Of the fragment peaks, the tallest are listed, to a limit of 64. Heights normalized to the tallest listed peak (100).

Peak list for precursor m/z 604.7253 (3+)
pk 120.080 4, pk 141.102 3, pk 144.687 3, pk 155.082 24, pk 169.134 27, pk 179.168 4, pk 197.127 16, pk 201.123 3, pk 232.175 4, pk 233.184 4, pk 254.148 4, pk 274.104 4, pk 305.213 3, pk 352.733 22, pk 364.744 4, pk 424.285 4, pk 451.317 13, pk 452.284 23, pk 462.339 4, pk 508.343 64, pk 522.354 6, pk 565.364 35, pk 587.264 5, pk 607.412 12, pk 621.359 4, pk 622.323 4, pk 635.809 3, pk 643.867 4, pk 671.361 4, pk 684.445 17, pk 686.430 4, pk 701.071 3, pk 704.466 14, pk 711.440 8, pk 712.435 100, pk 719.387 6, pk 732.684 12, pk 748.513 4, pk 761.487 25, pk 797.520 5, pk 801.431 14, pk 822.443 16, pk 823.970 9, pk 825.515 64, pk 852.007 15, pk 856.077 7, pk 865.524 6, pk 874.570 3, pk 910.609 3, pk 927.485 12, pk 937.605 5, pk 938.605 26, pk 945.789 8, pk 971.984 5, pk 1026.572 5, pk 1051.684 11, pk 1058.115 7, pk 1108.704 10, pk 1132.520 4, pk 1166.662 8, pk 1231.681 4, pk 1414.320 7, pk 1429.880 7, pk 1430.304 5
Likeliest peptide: (tmtpro)-FLFILLGPVGK(tmtpro) (confidence 99%)
Modifications: a TMTpro tag on the N-terminus and a TMTpro tag on K11 | Error: -1.6 ppm | Matched intensity: 69% | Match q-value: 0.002 | Order taken from the database: none
Fragment assignments:
mz,ion
120.080,immonium F
155.082,GP internal
169.134,PV-CO internal
197.127,PV internal
254.148,GPV internal
305.213,whole tag
352.733,y4++
424.285,a1
451.317,y1
452.284,b1
508.343,y2
565.364,b2
607.412,y3
684.445,a3
704.466,y4
712.435,b3
761.487,y5
797.520,a4
825.515,b4
874.570,y6
910.609,a5
938.605,b5
1051.684,b6
1108.704,b7

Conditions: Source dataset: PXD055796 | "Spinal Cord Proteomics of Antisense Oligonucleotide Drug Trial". The biological material was derived from Homo sapiens. Recorded for this sample: run type: fraction series; material: spinal cord tissue; extract: high-pH reversed-phase peptide fraction; fraction: 86. Digestion of the proteins employed trypsin. Run on Orbitrap Astral, fragmented with HCD.